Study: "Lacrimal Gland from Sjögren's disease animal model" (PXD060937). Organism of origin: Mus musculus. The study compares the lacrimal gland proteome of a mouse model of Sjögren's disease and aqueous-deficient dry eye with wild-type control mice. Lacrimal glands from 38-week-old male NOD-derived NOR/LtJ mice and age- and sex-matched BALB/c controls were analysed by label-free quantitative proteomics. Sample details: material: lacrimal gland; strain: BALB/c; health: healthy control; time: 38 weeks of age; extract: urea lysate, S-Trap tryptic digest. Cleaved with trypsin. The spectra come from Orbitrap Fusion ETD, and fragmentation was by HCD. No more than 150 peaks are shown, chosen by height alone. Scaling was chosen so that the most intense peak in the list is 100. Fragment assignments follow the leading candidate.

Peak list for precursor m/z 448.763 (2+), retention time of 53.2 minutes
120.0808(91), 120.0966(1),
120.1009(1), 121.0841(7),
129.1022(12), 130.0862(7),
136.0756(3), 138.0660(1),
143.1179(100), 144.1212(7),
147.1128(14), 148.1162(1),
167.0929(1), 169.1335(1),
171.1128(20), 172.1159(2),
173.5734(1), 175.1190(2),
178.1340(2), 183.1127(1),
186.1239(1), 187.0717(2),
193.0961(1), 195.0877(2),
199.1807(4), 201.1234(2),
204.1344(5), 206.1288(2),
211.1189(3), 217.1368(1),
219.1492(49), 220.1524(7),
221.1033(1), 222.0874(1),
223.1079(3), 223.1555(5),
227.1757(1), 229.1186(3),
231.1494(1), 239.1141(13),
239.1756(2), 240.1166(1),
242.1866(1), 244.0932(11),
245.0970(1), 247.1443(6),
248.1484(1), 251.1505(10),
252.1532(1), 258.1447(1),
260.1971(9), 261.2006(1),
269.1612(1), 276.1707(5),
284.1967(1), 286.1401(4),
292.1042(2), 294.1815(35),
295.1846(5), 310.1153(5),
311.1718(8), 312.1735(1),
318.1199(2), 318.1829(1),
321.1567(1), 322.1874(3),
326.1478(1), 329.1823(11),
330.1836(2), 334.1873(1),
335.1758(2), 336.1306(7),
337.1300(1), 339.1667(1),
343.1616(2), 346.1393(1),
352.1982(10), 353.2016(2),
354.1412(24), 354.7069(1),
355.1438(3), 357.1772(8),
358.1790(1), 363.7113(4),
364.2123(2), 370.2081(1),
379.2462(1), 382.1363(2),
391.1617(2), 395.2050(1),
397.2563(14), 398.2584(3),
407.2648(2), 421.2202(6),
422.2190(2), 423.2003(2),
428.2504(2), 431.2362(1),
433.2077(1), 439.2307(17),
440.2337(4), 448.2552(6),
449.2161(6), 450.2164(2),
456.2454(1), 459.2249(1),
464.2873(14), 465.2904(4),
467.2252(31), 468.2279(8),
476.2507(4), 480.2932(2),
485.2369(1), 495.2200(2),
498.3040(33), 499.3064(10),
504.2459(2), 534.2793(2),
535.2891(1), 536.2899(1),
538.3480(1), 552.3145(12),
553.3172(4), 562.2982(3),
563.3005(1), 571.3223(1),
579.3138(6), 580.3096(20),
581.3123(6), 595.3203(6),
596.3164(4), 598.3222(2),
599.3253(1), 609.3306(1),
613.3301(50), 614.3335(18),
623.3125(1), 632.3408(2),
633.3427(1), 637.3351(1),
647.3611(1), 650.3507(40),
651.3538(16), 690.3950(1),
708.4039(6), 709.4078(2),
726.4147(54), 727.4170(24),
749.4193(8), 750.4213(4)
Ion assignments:
  143.1179 a2
  726.4147 y6
  613.3301 y5
  498.3040 y4
  467.2252 LDTH internal
  354.1412 DTH internal
  727.4170 y6 M+1
  171.1128 b2
  614.3335 y5 M+1
  147.1128 y1
  397.2563 y3
  129.1022 y1-H2O
  352.1982 THL internal
  499.3064 y4 M+1
  260.1971 y2
  468.2279 LDTH internal M+1
  336.1306 DTH-H2O internal
  130.0862 y1-NH3
  144.1212 a2 M+1
  595.3203 y5-H2O
  708.4039 y6-H2O
  363.7113 y6(2+)
  355.1438 DTH internal M+1
  398.2584 y3 M+1
  709.4078 y6-H2O M+1
  480.2932 y4-H2O
  353.2016 THL internal M+1
  364.2123 y6(2+) M+1
  172.1159 b2 M+1
  379.2462 y3-H2O
  354.7069 y6-H2O(2+)
  637.3351 b6
  242.1866 y2-H2O
  261.2006 y2 M+1
  284.1967 b3
  334.1873 THL-H2O internal
  148.1162 y1 M+1
Call: GLLDTHLK
How sure: 99%
Other possibilities: none close
Mods: none | Formula: C40H69N11O12 | Calculated mass: 895.5127 Da | Matched intensity: 46% | Bonds covered: 6 of 7 | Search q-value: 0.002 | Organism: Mus musculus | Cleavage: one end was not made by the enzyme